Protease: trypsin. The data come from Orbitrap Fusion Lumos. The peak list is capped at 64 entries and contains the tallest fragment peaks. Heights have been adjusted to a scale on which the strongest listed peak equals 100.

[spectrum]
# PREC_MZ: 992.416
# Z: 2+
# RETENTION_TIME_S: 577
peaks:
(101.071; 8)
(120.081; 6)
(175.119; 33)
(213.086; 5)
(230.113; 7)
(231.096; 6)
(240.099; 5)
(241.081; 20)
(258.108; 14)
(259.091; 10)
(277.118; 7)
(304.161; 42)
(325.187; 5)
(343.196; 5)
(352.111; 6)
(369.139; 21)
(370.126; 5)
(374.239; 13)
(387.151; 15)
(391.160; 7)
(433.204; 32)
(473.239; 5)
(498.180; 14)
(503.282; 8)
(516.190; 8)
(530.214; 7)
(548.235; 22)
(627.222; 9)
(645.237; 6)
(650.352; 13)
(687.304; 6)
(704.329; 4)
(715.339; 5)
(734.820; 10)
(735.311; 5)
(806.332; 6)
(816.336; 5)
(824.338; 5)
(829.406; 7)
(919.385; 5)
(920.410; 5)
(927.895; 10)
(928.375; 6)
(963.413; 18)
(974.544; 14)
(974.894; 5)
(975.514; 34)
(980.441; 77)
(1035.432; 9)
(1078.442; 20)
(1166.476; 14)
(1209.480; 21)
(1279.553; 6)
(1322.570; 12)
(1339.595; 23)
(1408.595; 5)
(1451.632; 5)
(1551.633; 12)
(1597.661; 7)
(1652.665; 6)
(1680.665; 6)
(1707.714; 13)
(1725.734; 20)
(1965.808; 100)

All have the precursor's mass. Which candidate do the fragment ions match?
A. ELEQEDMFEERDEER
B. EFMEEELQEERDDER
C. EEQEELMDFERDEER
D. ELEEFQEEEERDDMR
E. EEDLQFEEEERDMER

EEQEELMDFERDEER, choice C. Matches among the b and y ions: 8 for A, 6 for B, 17 for C, 2 for D and 6 for E.

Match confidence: 99%
Ions assigned:
101.071	immonium Q
120.081	immonium F
175.119	y1
230.113	EQ-CO internal
231.096	a2
240.099	EQ-H2O internal
241.081	b2-H2O
258.108	EQ internal
259.091	b2
277.118	FE internal
304.161	y2
369.139	b3-H2O
370.126	b3-NH3
387.151	b3
433.204	y3
498.180	b4-H2O
516.190	b4
530.214	y4-H2O
548.235	y4
627.222	b5-H2O
645.237	b5
687.304	y5-NH3
704.329	y5
734.820	y11(2+)
919.385	y14-NH3(2+)
927.895	y14(2+)
963.413	y7-NH3
980.441	y7
1078.442	y8-NH3
1209.480	y9-NH3
1322.570	y10-NH3
1339.595	y10
1551.633	b12
1597.661	y12
1652.665	a13
1680.665	b13
1707.714	y13-H2O
1725.734	y13